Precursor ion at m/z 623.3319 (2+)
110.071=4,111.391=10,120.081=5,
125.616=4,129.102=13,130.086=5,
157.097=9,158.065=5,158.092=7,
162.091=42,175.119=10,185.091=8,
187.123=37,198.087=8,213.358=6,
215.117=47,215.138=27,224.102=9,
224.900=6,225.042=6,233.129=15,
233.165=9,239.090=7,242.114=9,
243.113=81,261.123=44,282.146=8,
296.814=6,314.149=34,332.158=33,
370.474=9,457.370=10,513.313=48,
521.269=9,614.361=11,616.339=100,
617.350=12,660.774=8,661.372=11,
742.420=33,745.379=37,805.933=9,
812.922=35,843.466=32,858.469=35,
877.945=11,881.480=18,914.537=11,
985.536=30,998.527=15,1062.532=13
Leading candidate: (ac)-FAAATGATPIAGR
P(correct): 0.99
Formula: C55H88N16O17
Theoretical neutral mass: 1244.6513 Da
Matched intensity: 42%
Bonds covered: 7 of 12
Order not fixed by the main ion series: F1-A2, G6-A7, P9-G12
What each peak is: 243.113 (b2-H2O), 513.313 (y5), 261.123 (b2), 162.091 (a1), 314.149 (b3-H2O), 742.420 (y8), 332.158 (b3), 843.466 (y9), 985.536 (y11), 233.129 (a2), 614.361 (y6), 175.119 (y1), 158.092 (y1-NH3), 120.081 (imm(F))

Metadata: Organism(s): Homo sapiens. Protein digestion was performed with trypsin. Fragmentation type: HCD.